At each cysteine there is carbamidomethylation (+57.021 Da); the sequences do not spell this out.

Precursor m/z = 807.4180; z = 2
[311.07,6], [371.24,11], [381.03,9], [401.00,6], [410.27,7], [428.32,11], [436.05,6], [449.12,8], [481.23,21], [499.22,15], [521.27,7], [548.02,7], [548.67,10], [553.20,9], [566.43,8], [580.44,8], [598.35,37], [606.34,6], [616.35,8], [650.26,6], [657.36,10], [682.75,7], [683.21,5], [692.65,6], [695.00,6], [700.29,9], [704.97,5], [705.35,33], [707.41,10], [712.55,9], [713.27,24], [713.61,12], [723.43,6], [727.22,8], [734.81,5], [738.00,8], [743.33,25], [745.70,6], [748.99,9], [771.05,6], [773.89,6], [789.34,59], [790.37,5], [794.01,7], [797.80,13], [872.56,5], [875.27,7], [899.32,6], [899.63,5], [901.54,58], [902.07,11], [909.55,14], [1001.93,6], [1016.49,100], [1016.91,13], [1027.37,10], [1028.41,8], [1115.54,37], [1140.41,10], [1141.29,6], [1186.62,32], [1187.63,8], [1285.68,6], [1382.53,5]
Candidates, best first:
  EAQVAVDPVPTTTASK (confidence 99%)
Modified residues: none | Matched intensity: 53% | Bond coverage: 8 of 15 | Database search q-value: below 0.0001 | Protein match: Polycystin domain-containing protein (AB1Y20_013341, A0AB34IKE0) | Position in protein: 1511-1526 | Stretches of unproven order: P8-V9, P10-K16
Fragment annotation: 311.07 = b3-H2O+; 410.27 = b4-H2O+; 428.32 = b4+; 481.23 = b5-H2O+; 499.22 = b5+; 580.44 = b6-H2O+; 598.35 = b6+; 705.35 = y7+; 707.41 = y14++; 713.27 = b7+; 743.33 = y15++; 901.54 = y9+; 909.55 = b9+; 1016.49 = y10+; 1115.54 = y11+; 1186.62 = y12+; 1187.63 = y12+ isotope; 1285.68 = y13+

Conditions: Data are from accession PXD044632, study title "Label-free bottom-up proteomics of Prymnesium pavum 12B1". The sample was prepared from Prymnesium parvum. The sample: strain: 12B1; material: lyophilized cell pellet; extract: tryptic peptides (urea/SDS lysate). Proteolytic enzyme: trypsin. Instrument used: Orbitrap Fusion. Fragmentation used: CID. Fragments were measured at unit resolution, so match them within 0.5 m/z.